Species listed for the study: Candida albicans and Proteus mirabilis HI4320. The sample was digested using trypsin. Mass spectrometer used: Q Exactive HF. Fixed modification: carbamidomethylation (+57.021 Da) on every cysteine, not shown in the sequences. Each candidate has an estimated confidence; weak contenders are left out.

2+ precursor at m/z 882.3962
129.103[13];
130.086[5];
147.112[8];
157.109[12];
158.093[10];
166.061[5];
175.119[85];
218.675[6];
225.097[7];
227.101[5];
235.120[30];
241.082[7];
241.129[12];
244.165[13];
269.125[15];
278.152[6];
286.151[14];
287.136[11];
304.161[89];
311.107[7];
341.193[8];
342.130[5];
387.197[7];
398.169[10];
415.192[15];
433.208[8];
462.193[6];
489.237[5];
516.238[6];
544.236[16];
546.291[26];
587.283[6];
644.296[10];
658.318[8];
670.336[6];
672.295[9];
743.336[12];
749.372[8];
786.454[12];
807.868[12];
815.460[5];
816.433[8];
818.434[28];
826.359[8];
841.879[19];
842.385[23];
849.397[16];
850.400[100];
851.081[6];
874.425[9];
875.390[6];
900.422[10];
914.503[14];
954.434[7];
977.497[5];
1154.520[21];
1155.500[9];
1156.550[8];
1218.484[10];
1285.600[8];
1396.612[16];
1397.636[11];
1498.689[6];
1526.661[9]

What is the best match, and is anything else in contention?
REEEQAM[Oxidation]QAEIEER
ID confidence: 99%
Alternatives: none in contention

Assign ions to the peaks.
157.109  y1-H2O
158.093  y1-NH3
175.119  y1
269.125  b2-NH3
286.151  b2
287.136  y2-NH3
304.161  y2
387.197  a3
398.169  b3-NH3
415.192  b3
433.208  y3
516.238  a4
544.236  b4
546.291  y4
644.296  a5
672.295  b5
743.336  b6
850.400  parent-CH4SO^2+
874.425  y7
954.434  b8-CH4SO
1285.600  y11-CH4SO

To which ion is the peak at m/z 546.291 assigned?
The signal at m/z 546.291 corresponds to y4, namely the last 4 residues (IEER), charge 1+.

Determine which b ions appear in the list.
b2, b3, b4, b5 and b6.

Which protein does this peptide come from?
DNA-binding protein (hns, B4EXS1, Proteus mirabilis), residues 41 to 54.

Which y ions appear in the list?
y1, y2, y3, y4 and y7.